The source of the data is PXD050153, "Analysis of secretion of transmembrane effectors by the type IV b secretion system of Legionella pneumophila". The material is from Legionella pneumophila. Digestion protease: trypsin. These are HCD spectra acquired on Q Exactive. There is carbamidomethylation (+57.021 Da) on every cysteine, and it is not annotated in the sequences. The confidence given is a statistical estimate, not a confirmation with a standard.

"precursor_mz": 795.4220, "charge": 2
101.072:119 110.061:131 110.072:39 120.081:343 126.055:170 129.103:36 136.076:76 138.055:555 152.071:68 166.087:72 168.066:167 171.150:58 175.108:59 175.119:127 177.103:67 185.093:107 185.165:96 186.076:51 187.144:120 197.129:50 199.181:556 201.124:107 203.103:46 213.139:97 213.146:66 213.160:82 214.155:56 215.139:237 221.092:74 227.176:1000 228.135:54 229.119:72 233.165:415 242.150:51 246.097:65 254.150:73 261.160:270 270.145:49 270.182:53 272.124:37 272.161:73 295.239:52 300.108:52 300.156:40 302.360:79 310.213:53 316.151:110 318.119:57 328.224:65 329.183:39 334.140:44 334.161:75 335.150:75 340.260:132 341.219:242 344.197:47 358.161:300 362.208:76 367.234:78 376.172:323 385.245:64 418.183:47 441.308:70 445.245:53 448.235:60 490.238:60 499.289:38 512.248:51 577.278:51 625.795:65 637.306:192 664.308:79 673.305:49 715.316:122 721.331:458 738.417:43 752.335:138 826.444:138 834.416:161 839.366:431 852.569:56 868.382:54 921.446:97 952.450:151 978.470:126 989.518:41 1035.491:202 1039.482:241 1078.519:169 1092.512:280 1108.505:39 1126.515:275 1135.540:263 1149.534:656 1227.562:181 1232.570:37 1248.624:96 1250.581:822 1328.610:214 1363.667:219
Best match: ILITGGGGSIGSELCR
Match probability: 99%
Competing matches: none
Elemental formula: C66H116N20O23S
Calculated monoisotopic mass: 1588.8243 Da
Error: +3.2 ppm
Share of listed intensity explained: 39%
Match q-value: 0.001
Neutral mass: 1588.829 Da
Stretches of unproven order: none
Assigned peaks: 175.119 = y(1); 199.181 = a(2); 227.176 = b(2); 254.150 = int(ITG-H2O); 272.161 = int(ITG); 310.213 = int(LIT-H2O); 328.224 = int(LIT); 329.183 = int(ITGG); 335.150 = y(2); 340.260 = b(3); 385.245 = int(LITG); 441.308 = b(4); 448.235 = y(3); 577.278 = y(4); 625.795 = y(13)++; 664.308 = y(5); 721.331 = y(6); 738.417 = b(9)-H2O; 834.416 = y(7); 921.446 = y(8); 978.470 = y(9); 1035.491 = y(10); 1092.512 = y(11); 1149.534 = y(12); 1232.570 = y(13)-H2O; 1250.581 = y(13); 1363.667 = y(14)
Probably co-isolated: FLTTSSLSDFNNSR, 2+, precursor 794.89. Ions: 261.160 = b(2); 362.208 = b(3); 490.238 = y(4); 637.306 = y(5); 752.335 = y(6); 839.366 = y(7); 952.450 = y(8); 1039.482 = y(9); 1126.515 = y(10); 1227.562 = y(11); 1328.610 = y(12)